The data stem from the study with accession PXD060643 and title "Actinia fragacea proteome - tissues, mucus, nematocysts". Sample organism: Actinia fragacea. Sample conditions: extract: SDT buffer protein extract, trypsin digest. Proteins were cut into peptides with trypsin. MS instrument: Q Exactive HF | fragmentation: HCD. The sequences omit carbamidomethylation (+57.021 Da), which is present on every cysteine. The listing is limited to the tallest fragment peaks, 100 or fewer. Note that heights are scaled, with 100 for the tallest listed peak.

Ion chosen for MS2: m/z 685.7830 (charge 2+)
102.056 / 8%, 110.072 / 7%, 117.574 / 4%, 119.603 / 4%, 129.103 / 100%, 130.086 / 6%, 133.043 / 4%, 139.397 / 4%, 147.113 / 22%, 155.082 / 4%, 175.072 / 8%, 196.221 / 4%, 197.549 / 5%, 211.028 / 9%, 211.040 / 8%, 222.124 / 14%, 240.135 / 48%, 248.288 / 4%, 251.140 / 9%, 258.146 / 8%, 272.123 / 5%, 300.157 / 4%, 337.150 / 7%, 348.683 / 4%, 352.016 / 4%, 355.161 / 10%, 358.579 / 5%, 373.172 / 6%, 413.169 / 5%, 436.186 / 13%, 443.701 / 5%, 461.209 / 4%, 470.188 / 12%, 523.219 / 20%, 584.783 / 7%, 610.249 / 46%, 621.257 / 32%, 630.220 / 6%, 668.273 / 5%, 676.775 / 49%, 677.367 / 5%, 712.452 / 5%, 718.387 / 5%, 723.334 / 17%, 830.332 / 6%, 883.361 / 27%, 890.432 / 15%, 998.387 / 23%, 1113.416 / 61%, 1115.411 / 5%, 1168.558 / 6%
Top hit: EKDDCLSSCEK
P(correct): 0.99
Molecular formula: C52H87N15O24S2 | Theoretical neutral mass: 1369.5490 Da | Error: +1.8 ppm | Explained intensity: 76% | Cleavages seen: 9 of 10 | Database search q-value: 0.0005 | Protein match: Uncharacterized protein LOC116303303 (LOC116303303, A0A6P8INR0) | Precursor neutral mass: 1369.551 Da | Residues whose order the peaks leave open: C9-E10
Peaks accounted for: 102.06 (a(1)); 129.10 (y(1)-H2O); 130.09 (y(1)-NH3); 133.04 (Imm-C(cam)); 147.11 (y(1)); 175.07 (SS internal); 240.14 (b(2)-H2O); 258.15 (b(2)); 355.16 (b(3)-H2O); 373.17 (b(3)); 436.19 (y(3)); 470.19 (b(4)-H2O); 523.22 (y(4)); 610.25 (y(5)); 621.26 (y(10) 2+); 630.22 (b(5)-H2O); 676.78 (precursor-H2O 2+); 723.33 (y(6)); 830.33 (b(7)-H2O); 883.36 (y(7)); 998.39 (y(8)); 1113.42 (y(9))